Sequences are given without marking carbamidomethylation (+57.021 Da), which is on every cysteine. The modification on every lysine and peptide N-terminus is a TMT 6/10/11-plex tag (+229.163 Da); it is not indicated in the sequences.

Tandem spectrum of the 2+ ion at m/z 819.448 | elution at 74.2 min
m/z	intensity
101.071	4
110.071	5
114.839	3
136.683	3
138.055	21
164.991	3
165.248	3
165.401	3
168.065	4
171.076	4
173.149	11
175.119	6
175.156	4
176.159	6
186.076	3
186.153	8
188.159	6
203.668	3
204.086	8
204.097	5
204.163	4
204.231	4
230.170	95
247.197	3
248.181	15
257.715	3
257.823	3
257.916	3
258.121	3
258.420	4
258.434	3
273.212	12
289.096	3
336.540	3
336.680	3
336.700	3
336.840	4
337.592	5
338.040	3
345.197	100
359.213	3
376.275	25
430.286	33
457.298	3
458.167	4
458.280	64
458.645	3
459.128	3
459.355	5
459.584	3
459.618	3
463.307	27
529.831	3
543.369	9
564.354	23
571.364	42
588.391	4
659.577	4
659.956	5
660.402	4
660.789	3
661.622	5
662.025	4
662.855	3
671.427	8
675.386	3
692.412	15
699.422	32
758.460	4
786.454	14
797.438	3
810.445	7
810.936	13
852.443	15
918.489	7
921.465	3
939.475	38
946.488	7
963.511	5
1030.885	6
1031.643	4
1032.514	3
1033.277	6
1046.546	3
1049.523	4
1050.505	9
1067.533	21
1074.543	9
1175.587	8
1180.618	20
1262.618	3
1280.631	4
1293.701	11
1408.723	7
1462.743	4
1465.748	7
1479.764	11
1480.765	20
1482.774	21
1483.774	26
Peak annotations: 376.275 y1 | 463.307 y2 | 564.354 y3 | 692.412 y4 | 852.443 y5 | 939.475 y6 | 1067.533 y7 | 1180.618 y8 | 1293.701 y9 | 345.197 b1 | 458.280 b2 | 571.364 b3 | 699.422 b4 | 786.454 b5 | 946.488 b6 | 1074.543 b7 | 1175.587 b8 | 1262.618 b9 | 675.386 y4-NH3 | 921.465 y6-H2O | 1049.523 y7-H2O | 1050.505 y7-NH3 | 430.286 a2 | 543.369 a3 | 671.427 a4 | 758.460 a5 | 918.489 a6 | 1046.546 a7 | 810.445 precursor-H2O^2 | 810.936 precursor-NH3^2 | 289.096 int(CQ) | 101.071 imm Q | 230.170 cleaved tag
Likeliest peptide: DILQSCQTSK [secure, 99%]
PTMs: only the fixed ones; Chemical formula: C63[13C]8H122N16[15N]2O23S; Backbone bonds with an ion: 9 of 9; Protein match: Multiple inositol polyphosphate phosphatase 1 (Minpp1, Q9Z2L6); Organism: Mus musculus; Measured neutral mass: 1636.881 Da; Order not shown by the fragments: none

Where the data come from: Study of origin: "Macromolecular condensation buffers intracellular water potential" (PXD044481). The sample derives from Mus musculus. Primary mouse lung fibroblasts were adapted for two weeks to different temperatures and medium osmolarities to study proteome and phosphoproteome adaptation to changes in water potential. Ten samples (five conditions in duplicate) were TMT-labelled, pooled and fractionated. The sample: material: primary lung fibroblasts; tmt channels: control, hypoosmotic, hyperosmotic, low temperature, high temperature (duplicates) mixed in one run. The proteins underwent trypsin digestion. Instrument: Q Exactive; fragmentation: HCD.